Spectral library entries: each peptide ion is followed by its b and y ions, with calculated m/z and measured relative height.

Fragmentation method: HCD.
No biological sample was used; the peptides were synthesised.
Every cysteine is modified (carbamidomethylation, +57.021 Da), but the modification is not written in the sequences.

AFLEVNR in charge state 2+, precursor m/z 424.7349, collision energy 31
630.357:100.0 y5+;517.273:57.0 y4+;219.113:28.0 b2+;388.230:25.0 y3+;175.119:12.0 y1+;777.425:6.0 y6+;289.162:5.0 y2+;332.197:2.0 b3+

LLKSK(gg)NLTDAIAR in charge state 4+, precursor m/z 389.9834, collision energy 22
246.156:100.0 y2+;359.240:50.0 y3+;545.304:44.0 y5+;430.277:25.0 y4+;564.325:22.0 b9++;599.843:22.0 b10++;227.175:14.0 b2+;180.124:10.0 y3++;175.119:8.0 y1+;442.302:7.0 b4+
456.287:7.0 b7++;215.642:6.0 y4++;376.552:6.0 b9+++;646.352:5.0 y6+;338.210:4.0 b8+++;798.483:4.0 b6+;399.745:3.0 b6++;506.811:3.0 b8++;400.231:2.0 b10+++;684.440:2.0 b5+
273.156:1.0 y5++;323.680:1.0 y6++

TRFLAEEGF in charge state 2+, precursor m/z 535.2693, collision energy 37
166.086:100.0 y1+;718.388:54.0 b6+;223.108:43.0 y2+;847.431:32.0 b7+;589.346:29.0 b5+;904.452:26.0 b8+;518.309:17.0 b4+;258.156:8.0 b2+;405.224:7.0 b3+;352.150:2.0 y3+

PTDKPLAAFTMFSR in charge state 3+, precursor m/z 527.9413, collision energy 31
641.308:100.0 y5+;540.260:84.0 y4+;409.219:66.0 y3+;788.376:42.0 y6+;859.413:27.0 y7+;397.724:24.0 b8++;794.441:22.0 b8+;442.230:20.0 b4+;362.205:19.0 b7++;522.271:19.0 y9++
175.119:16.0 y1+;1140.587:15.0 y10+;742.882:14.0 y13++;723.404:13.0 b7+;930.450:13.0 y8+;262.151:12.0 y2+;326.687:11.0 b6++;471.258:11.0 b9++;314.135:10.0 b3+;692.358:10.0 y12++
199.108:9.0 b2+;652.366:9.0 b6+;634.845:8.0 y11++;941.509:7.0 b9+;321.157:6.0 y5++;521.782:6.0 b10++;570.797:6.0 y10++;270.634:5.0 y4++;394.692:5.0 y6++;1042.557:4.0 b10+
1043.534:4.0 y9+;270.145:2.0 b5++

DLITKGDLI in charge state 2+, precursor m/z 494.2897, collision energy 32
646.377:100.0 y6+;759.461:85.0 y7+;229.118:74.0 b2+;132.102:45.0 y1+;628.366:45.0 b6+;545.329:41.0 y5+;743.393:27.0 b7+;443.250:8.0 b4+;856.477:8.0 b8+;342.202:7.0 b3+
245.186:6.0 y2+;380.234:3.0 y7++